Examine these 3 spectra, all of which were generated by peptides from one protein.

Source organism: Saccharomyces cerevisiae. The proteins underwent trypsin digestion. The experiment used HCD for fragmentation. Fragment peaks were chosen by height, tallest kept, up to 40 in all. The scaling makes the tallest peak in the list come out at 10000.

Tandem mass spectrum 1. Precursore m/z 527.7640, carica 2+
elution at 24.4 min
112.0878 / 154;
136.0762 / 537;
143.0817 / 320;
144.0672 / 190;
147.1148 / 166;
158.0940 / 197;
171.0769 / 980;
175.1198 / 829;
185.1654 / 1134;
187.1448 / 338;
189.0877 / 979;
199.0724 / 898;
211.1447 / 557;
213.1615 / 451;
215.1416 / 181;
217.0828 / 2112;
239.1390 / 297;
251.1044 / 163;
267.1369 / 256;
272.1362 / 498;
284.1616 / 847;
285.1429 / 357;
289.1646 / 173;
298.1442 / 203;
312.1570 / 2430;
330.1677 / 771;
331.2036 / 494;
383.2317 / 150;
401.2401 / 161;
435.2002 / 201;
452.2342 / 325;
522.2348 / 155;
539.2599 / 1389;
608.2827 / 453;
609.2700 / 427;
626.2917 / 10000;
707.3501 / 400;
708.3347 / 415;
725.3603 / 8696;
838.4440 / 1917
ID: N[Deamidated]TIVSSYNR
ID confidence: 0.98
Runners-up: none close
Explained peaks: y1 175.1198, y2 289.1646, y4 539.2599, y5 626.2917, y6 725.3603, y7 838.4440, b2 217.0828, b3 330.1677, y1-NH3 158.0940, y2-NH3 272.1362, y3-NH3 435.2002, y4-NH3 522.2348, y5-H2O 608.2827, y5-NH3 609.2700, y6-H2O 707.3501, y6-NH3 708.3347, b2-H2O 199.0724, b3-H2O 312.1570, a2 189.0877, internal IV-CO 185.1654, internal TI-CO 187.1448, internal IV 213.1615, internal TI 215.1416, internal SY 251.1044, internal TIVS 401.2401, immonium R-NH3 112.0878, immonium Y 136.0762

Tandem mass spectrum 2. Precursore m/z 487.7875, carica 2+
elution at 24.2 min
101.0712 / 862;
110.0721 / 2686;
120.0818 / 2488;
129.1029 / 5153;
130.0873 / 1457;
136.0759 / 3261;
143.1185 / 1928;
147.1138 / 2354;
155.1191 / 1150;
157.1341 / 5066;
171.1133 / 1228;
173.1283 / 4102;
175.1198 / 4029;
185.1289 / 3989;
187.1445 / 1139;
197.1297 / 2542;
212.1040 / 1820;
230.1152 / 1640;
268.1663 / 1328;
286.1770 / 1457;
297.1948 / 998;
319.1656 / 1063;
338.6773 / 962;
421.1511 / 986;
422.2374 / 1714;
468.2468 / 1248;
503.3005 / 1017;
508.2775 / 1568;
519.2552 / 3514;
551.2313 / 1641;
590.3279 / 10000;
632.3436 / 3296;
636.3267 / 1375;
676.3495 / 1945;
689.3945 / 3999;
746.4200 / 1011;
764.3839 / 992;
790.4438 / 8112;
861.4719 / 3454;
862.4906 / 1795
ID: LATVSNLTR
ID confidence: 0.99
Runners-up: none close
Explained peaks: y1 175.1198, y4 503.3005, y5 590.3279, y6 689.3945, y7 790.4438, b2 185.1289, b3 286.1770, y8-H2O++ 422.2374, b3-H2O 268.1663, a2 157.1341

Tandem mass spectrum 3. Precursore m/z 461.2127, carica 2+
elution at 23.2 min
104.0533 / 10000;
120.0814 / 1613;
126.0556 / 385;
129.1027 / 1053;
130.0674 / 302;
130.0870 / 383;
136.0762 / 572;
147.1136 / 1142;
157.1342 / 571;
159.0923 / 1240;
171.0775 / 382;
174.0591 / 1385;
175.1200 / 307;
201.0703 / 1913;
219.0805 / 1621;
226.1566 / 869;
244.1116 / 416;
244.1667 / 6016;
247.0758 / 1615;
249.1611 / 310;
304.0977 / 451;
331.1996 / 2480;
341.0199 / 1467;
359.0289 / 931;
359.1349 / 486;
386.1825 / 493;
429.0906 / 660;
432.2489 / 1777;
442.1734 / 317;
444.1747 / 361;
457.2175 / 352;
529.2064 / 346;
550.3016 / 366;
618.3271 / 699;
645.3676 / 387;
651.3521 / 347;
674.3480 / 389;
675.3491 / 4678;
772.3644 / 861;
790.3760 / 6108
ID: MN[Deamidated]GWTSPK
ID confidence: 0.99
Runners-up: none close
Explained peaks: y1 147.1136, y2 244.1667, y3 331.1996, y4 432.2489, y5 618.3271, y6 675.3491, y7 790.3760, b2 247.0758, b3 304.0977, y1-H2O 129.1027, y1-NH3 130.0870, y2-H2O 226.1566, y7-H2O 772.3644, a2 219.0805, internal GW 244.1116, internal N[Deamidated]GW 359.1349, immonium M 104.0533, immonium W 159.0923

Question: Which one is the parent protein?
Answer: Aconitate hydratase, mitochondrial (ACO1, P19414).

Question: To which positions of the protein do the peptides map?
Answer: LATVSNLTR (16-24), MNGWTSPK (234-241), NTIVSSYNR (463-471).

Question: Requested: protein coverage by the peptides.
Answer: Residues covered: 26; residues in the protein: 778; coverage: 3%.